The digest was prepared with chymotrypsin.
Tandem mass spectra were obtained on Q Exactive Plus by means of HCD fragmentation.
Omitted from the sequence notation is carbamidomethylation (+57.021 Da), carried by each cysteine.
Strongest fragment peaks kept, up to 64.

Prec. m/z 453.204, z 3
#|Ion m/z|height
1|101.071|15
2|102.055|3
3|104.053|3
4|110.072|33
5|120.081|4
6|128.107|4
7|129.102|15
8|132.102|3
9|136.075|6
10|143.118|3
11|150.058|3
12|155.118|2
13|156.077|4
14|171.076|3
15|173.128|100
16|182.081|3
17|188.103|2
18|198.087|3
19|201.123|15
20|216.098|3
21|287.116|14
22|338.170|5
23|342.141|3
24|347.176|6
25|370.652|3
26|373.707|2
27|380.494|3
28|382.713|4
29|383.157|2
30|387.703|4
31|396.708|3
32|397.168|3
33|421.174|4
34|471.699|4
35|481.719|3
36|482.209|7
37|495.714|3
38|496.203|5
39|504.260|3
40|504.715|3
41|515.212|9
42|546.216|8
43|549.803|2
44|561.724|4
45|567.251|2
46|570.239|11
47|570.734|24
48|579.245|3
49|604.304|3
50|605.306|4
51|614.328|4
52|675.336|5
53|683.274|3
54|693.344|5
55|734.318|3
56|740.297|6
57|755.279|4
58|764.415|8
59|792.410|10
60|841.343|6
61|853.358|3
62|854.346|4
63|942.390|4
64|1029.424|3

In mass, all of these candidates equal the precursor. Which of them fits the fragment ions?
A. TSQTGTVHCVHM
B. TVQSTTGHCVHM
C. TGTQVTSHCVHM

B, namely TVQSTTGHCVHM. Looking at matched b and y ions, we get 6 for A, 16 for B and 6 for C.

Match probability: 0.99
Peak labels:
101.071,imm(Q)
104.053,imm(M)
110.072,imm(H)
150.058,y1
173.128,a2
188.103,int QS-CO
198.087,int QS-H2O
201.123,b2
216.098,int QS
287.116,y2
342.141,y5++
370.652,y6++
397.168,int HCV
421.174,y7++
471.699,y8++
515.212,y9++
546.216,y4
570.239,y10-H2O++
570.734,y10-NH3++
579.245,y10++
675.336,b7
683.274,y5
740.297,y6
841.343,y7
942.390,y8
1029.424,y9